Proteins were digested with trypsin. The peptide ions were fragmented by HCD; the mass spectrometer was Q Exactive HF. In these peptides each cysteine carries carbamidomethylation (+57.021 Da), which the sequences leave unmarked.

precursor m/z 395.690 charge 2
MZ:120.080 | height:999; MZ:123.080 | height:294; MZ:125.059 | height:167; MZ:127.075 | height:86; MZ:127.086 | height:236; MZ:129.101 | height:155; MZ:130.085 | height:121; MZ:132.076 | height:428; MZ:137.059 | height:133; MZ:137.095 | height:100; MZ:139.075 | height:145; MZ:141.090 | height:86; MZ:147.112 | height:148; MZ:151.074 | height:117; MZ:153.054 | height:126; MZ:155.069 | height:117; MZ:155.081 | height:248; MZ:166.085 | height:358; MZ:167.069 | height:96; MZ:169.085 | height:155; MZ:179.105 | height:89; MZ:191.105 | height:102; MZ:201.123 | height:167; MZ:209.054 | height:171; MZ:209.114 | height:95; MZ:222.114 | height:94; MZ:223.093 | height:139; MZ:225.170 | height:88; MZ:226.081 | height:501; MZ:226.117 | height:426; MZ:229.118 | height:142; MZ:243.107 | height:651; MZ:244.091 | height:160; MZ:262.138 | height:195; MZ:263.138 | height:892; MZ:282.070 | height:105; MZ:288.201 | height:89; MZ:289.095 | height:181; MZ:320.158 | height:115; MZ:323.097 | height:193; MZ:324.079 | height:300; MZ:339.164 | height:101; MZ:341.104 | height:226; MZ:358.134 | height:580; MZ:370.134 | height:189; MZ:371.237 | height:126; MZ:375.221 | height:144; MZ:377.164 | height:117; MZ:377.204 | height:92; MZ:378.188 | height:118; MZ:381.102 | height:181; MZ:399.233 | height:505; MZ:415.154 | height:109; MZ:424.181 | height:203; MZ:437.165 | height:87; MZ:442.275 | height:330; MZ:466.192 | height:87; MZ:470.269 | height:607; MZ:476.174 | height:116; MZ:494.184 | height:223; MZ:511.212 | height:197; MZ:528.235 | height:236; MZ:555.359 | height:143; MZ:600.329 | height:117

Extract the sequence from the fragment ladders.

The precursor ion at m/z 395.690 carries charge 2+, so its neutral mass is 789.365 Da.

y ions in order from the C-terminus, measured from water plus a proton (19.018):
y1 166.085: +147.067 = F
y2 263.138: +97.053 = P
y3 320.158: +57.020 = G
Intact peptide (MH+) less the final y ion: 470.21 = residues left unassigned

b ions read from the N-terminal end; the starting point is a proton (1.007):
b2 243.107: +242.100 = a mass that would fit N + Q
b3 358.134: +115.027 = D
b5 528.235: +170.101 = a mass that would fit A + V, or G + L/I
From the final b ion to the whole peptide (MH+ minus water): 244.13 = a mass that would fit F + P, or L/I + M

Given the precursor mass, the b ion at 358.134 and the y ion at 320.158 break bonds that are 113.09 apart: L/I

That gives [gap 242.100]DLGPF; these steps do not settle the rest. Read L as L or I.

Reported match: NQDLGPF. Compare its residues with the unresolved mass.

242.100 = NQ (calculated 242.102)
Peptide mass: 789.366 Da (calculated).

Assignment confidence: 0.95
Annotation:
- Imm-F, 120.080
- y2, 263.138
- b2, 243.107
- b3, 358.134
- b2-NH3, 226.081
- y1, 166.085
- b5, 528.235
- b3-NH3, 341.104
- b5-NH3, 511.212
- y3, 320.158